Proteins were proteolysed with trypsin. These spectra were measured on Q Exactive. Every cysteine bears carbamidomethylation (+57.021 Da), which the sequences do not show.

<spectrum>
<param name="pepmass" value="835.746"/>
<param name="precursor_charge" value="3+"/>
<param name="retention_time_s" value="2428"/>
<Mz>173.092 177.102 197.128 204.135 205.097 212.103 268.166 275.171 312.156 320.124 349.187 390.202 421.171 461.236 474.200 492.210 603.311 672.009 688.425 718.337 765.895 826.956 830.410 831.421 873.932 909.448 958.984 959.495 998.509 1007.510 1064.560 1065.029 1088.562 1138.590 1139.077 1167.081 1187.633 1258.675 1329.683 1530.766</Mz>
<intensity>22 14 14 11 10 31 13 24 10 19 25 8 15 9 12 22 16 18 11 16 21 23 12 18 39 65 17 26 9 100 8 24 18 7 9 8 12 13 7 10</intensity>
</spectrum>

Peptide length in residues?
Residue count: 27.

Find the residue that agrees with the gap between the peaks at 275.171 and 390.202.
gap=115.031; residue=aspartate (D); residue mass=115.027

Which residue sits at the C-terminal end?
Lysine [K].

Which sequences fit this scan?
ATGFDPVAAEGGSASVDKIEAAADAGK (0.99)

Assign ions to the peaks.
[(173.092, "b2"), (177.102, "internal-GF-CO"), (197.128, "internal-PV"), (204.135, "y2"), (205.097, "internal-GF"), (212.103, "b3-H2O"), (268.166, "internal-PVA"), (275.171, "y3"), (312.156, "internal-DPV"), (320.124, "internal-GFD"), (390.202, "y4"), (421.171, "internal-TGFD"), (461.236, "y5"), (474.200, "b5-H2O"), (492.210, "b5"), (603.311, "y7"), (830.410, "b9"), (873.932, "y19^2"), (909.448, "y20^2"), (958.984, "y21^2"), (998.509, "y22-H2O^2"), (1007.510, "y22^2"), (1065.029, "y23^2"), (1088.562, "y11"), (1167.081, "y25^2"), (1187.633, "y12")]

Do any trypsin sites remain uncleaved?
1 left uncut: after K18.

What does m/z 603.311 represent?
The ion y7 gives the peak at m/z 603.311; it corresponds to the last 7 residues (AAADAGK), charge 1+.

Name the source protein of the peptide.
Electron transfer flavoprotein subunit alpha (WJ33_02795, A0A103RU64, Burkholderia ubonensis), residues 149 to 175.

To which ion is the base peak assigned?
m/z 1007.510 is identified as y22^2, representing the last 22 residues (PVAAEGGSASVDKIEAAADAGK), charge 2+.